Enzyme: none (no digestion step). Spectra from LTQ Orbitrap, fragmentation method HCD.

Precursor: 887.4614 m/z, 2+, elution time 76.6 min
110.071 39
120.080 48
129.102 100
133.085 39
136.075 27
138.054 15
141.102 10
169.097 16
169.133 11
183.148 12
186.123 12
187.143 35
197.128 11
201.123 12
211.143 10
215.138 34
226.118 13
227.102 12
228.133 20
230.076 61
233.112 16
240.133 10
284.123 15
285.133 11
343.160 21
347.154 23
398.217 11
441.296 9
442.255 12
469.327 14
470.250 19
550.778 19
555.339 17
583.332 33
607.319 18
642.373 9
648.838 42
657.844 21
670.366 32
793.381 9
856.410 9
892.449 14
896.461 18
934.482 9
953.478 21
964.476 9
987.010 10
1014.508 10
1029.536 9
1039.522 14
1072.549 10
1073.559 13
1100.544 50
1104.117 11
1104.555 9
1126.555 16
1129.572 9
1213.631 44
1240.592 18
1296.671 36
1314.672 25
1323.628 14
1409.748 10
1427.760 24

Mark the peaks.
233.11 y2 +DV
347.15 y3 +N
1104.56 y10
186.12 b2 +GK
470.25 b4 +FH
583.33 b5 +I
670.37 b6 +S
896.46 b8 +PE
953.48 b9 +G
1100.54 b10 +F
550.78 b10++
1213.63 b11 +L
607.32 b11++
1314.67 b12 +T
657.84 b12++
1427.76 b13 +I
169.10 b2-NH3
1296.67 b12-H2O
648.84 b12-H2O++
1409.75 b13-H2O
442.26 a4
555.34 a5
642.37 a6
1072.55 a10
187.14 LT-CO internal
197.13 LT-H2O internal
201.12 IS internal
215.14 LT internal
227.10 PE internal
228.13 IN internal
230.08 ND internal
284.12 PEG internal
285.13 FH internal
343.16 IND internal
398.22 FHI internal
110.07 imm(H)
120.08 imm(F)
1073.56 a10 13C

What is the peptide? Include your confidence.
GKFHISPEGFLTINDV
Probability: 0.99

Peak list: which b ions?
b2, b4, b5, b6, b8, b9, b10, b11, b12 and b13.